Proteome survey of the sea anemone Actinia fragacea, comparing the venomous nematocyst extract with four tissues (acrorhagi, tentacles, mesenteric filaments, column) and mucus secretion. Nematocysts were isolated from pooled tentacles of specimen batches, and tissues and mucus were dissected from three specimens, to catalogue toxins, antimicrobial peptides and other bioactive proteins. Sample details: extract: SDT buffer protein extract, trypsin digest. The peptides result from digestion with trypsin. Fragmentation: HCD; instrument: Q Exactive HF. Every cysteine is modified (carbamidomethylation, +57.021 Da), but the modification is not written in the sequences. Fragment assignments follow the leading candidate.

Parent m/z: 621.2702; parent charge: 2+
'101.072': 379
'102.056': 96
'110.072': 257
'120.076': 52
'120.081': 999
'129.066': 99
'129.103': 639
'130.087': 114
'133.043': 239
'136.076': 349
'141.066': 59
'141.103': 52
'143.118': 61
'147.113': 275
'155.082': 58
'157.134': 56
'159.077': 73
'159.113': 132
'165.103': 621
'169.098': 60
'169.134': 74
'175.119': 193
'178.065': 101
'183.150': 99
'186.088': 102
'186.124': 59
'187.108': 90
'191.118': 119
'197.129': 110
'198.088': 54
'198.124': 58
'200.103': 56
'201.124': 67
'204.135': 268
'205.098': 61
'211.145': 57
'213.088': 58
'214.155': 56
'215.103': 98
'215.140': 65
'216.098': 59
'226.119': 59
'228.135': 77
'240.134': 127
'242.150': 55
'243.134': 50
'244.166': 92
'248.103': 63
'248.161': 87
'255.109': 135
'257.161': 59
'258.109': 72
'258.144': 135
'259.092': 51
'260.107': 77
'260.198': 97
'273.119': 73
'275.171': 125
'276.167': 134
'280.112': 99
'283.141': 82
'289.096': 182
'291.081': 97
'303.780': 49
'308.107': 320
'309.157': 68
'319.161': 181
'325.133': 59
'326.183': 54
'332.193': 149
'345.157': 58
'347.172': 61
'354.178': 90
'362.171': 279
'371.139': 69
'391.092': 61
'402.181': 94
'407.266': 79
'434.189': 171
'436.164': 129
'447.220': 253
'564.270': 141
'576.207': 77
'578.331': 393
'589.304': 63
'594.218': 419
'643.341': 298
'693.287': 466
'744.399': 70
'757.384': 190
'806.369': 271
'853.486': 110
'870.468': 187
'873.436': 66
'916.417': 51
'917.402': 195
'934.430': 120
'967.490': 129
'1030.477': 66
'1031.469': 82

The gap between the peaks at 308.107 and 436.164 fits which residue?
The spacing comes out at 128.057. That corresponds to glutamine (Q), residue mass 128.059.

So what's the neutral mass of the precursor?
1240.526 Da, obtained as 2 × (m/z − 1.00728).

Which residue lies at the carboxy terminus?
The residue is lysine (K).

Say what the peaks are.
imm F (120.081) | y1-H2O (129.103) | y6 (693.287) | y5 (594.218) | imm Q (101.072) | b2 (308.107) | y1 (147.113) | y7 (806.369) | y2 (204.135) | imm C(cam) (133.043) | y8-NH3 (917.402) | y5-NH3 2+ (289.096) | y3 (319.161) | y4 (434.189) | b3 (436.164) | y8 (934.430) | y1-NH3 (130.087) | a2 (280.112) | CQI internal (402.181) | y2-NH3 (187.108) | y5-H2O (576.207) | CDD internal (391.092) | y2-H2O (186.124) | y8-H2O (916.417)

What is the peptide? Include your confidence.
FCQIVCDDGK [0.99]

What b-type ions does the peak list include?
b2 and b3.